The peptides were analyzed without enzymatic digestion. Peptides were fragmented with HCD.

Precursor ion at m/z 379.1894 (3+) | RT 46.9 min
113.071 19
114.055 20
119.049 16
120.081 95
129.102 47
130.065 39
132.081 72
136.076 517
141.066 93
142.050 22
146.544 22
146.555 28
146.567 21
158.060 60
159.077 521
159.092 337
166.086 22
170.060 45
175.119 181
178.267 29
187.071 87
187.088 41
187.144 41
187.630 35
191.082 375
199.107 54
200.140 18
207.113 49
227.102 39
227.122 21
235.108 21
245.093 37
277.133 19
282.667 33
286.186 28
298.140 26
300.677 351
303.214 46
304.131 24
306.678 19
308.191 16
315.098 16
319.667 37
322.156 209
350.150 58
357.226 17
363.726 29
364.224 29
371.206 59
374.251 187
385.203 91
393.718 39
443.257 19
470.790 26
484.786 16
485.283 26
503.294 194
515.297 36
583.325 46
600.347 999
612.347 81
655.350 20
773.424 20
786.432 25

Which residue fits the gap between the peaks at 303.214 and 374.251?
A gap of 71.037 fits alanine (A), residue mass 71.037.

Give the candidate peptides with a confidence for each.
DAYWPEAKR
Posterior probability: 0.99
Could also be: none found

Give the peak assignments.
136.076: Y immonium
159.077: a2
159.092: W immonium
175.119: y1
187.071: b2
187.630: y3^2+
199.107: int. PE-CO
200.140: int. AK
207.113: int. AY-CO
227.102: int. PE
235.108: int. AY
286.186: y2-NH3
298.140: int. PEA
300.677: y5^2+
303.214: y2
322.156: int. YW-CO
350.150: int. YW
357.226: y3-NH3
374.251: y3
385.203: y6-NH3^2+
393.718: y6^2+
485.283: y4-H2O
503.294: y4
583.325: y5-NH3
600.347: y5
786.432: y6

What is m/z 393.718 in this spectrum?
You are looking at y6^2+ at m/z 393.718, which corresponds to the last 6 residues (WPEAKR), charge 2+.

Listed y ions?
y1, y2, y3, y4, y5 and y6.